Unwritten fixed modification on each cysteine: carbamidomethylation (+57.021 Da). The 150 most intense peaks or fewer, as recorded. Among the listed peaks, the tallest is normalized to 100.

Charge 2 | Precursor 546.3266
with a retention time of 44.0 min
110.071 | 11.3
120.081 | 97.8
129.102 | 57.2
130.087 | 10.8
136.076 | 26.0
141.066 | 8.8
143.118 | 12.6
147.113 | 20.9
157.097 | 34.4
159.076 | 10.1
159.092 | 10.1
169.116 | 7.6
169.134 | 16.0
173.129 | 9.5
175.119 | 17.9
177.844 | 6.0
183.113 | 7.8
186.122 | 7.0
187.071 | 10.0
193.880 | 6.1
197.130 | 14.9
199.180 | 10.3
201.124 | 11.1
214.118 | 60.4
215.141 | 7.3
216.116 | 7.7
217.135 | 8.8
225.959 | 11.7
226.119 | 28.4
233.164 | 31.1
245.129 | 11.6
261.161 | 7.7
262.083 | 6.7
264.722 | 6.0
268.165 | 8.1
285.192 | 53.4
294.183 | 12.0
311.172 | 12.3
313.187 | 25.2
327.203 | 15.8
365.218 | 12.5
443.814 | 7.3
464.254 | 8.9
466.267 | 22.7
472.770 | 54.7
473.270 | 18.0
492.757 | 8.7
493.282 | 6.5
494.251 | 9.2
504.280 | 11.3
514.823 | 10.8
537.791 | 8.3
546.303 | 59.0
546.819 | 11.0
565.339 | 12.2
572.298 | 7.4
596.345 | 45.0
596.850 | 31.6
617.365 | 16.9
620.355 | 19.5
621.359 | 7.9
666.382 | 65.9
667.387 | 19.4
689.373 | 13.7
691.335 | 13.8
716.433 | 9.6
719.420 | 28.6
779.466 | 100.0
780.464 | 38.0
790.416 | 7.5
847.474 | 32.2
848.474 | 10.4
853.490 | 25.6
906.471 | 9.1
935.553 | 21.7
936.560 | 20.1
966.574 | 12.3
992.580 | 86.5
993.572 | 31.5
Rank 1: VGGVLTVTAFK [99%]
Chemical formula: C51H86N12O14
Calculated mass: 1090.6386 Da
Precursor error: +0.0 ppm
Intensity explained: 50%
Backbone bonds with an ion: 10 of 10
Residues whose order the peaks leave open: none
Peaks accounted for: {"120.081": "imm. F", "129.102": "a2+", "130.087": "y1-NH3+", "147.113": "y1+", "157.097": "b2+", "173.129": "internal TV-CO", "183.113": "internal TV-H2O", "186.122": "a3+", "197.130": "internal LT-H2O", "201.124": "internal TV", "214.118": "b3+", "215.141": "internal LT", "285.192": "a4+", "294.183": "y2+", "313.187": "b4+", "327.203": "internal GGVL", "365.218": "y3+", "466.267": "y4+", "565.339": "y5+", "666.382": "y6+", "667.387": "y6+ 13C", "779.466": "y7+", "780.464": "y7+ 13C", "935.553": "y9+", "936.560": "y9+ 13C", "992.580": "y10+"}

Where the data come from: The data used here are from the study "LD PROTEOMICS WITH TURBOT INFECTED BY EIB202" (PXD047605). Sample from Scophthalmus maximus. Sample details: material: liver lipid droplets; time: 48 hours post-injection; treatment: PBS injection (control). Enzyme used for proteolysis: trypsin. Instrument used: Q Exactive HF. Fragmentation used: HCD.